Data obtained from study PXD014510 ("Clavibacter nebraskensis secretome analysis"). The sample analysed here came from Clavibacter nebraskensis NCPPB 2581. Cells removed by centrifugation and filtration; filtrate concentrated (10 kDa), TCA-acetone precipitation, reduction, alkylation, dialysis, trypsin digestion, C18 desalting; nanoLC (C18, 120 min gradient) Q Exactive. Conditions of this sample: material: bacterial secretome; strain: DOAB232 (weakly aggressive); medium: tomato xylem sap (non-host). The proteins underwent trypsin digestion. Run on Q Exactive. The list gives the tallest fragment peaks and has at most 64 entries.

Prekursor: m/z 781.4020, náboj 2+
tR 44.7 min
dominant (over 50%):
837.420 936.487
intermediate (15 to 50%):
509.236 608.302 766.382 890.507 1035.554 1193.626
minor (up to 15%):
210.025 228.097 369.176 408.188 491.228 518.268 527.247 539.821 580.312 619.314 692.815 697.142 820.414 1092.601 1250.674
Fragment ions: 518.268 y5, 619.314 y6, 766.382 y7, 837.420 y8, 936.487 y9, 1035.554 y10, 1193.626 y12, 369.176 b4, 527.247 b6, 408.188 b5-H2O, 509.236 b6-H2O, 608.302 b7-H2O
Top candidate: [Gln->pyro-Glu]-QVASGTVVAFTQSGAR, very likely
Residues whose order the peaks leave open: Q1-S4, G5-T6, Q12-R16